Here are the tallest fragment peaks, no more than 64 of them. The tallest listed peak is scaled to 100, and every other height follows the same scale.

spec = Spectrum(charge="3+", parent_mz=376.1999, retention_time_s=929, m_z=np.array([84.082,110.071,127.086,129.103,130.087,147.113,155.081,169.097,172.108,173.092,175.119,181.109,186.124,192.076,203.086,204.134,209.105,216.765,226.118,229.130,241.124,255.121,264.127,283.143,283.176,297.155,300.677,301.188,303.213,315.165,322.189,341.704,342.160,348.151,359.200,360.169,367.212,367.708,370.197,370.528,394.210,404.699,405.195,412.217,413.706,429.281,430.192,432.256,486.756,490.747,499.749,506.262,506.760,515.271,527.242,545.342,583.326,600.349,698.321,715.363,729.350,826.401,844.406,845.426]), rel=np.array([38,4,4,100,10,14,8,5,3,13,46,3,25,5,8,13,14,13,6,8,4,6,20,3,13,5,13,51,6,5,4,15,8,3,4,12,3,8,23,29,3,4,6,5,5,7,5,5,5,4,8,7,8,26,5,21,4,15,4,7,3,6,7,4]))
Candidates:
* PGKEDGNKPGK, near certain, 99%
Modified residues: none | Formula: C47H79N15O17 | Mass error: +0.0 ppm | Explained intensity: 68% | Cleavages seen: 9 of 10 | Source protein: Immunoglobulin G-binding protein A (spa, P38507) | Organism: Staphylococcus aureus
Annotated peaks: 147.113 [y1]; 204.134 [y2]; 301.188 [y3]; 429.281 [y4]; 600.349 [y6]; 300.677 [y6^2]; 715.363 [y7]; 844.406 [y8]; 486.756 [y9^2]; 515.271 [y10^2]; 155.081 [b2]; 283.176 [b3]; 412.217 [b4]; 527.242 [b5]; 264.127 [b5^2]; 698.321 [b7]; 826.401 [b8]; 413.706 [b8^2]; 490.747 [b10^2]; 129.103 [y1-18]; 130.087 [y1-17]; 186.124 [y2-18]; 583.326 [y6-17]; 506.262 [y10-18^2]; 506.760 [y10-17^2]; 394.210 [b4-18]; 255.121 [b5-18^2]; 404.699 [b8-18^2]; 405.195 [b8-17^2]; 127.086 [a2]; 370.197 [p-18^3]; 370.528 [p-17^3]; 297.155 [int. GKE-18]; 315.165 [int. GKE]; 430.192 [int. GKED]; 84.082 [imm(K-17)]

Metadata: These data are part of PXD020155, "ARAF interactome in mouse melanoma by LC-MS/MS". Taxonomy: Mus musculus. Conditions of this sample: strain: NRAS-mutated mouse melanoma cells; material: cultured melanoma cells; medium: HAM F-12 with 10% fetal bovine serum; extract: anti-ARAF immunoprecipitation, on-bead tryptic digest. Digested with trypsin. Which instrument and fragmentation? Q Exactive HF-X and HCD.